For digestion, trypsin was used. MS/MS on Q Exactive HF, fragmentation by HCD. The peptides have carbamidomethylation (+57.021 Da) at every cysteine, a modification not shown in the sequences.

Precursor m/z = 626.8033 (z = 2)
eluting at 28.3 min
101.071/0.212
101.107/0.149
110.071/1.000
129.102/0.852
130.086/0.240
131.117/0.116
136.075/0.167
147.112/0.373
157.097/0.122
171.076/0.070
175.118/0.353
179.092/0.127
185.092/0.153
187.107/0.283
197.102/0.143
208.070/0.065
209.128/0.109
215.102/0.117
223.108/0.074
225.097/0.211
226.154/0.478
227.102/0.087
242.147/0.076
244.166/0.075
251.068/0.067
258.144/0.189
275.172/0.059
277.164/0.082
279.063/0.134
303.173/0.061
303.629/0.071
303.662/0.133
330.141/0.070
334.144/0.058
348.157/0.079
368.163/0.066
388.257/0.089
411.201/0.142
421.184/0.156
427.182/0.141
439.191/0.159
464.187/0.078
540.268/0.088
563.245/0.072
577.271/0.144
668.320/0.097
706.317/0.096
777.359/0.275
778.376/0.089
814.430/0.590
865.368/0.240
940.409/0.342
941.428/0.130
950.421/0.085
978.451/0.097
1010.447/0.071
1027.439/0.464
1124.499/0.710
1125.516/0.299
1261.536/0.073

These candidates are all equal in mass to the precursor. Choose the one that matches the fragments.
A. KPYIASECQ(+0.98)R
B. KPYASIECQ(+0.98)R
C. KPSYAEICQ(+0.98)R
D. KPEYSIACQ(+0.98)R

Option C, KPSYAEICQ(+0.98)R.

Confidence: 95%
Annotation: 175.12 y1 | 464.19 y3 | 577.27 y4 | 706.32 y5 | 777.36 y6 | 940.41 y7 | 1027.44 y8 | 1124.50 y9 | 226.15 b2 | 209.13 b2-17 | 101.11 a1 | 330.14 int PSY-18 | 348.16 int PSY | 136.08 immonium Y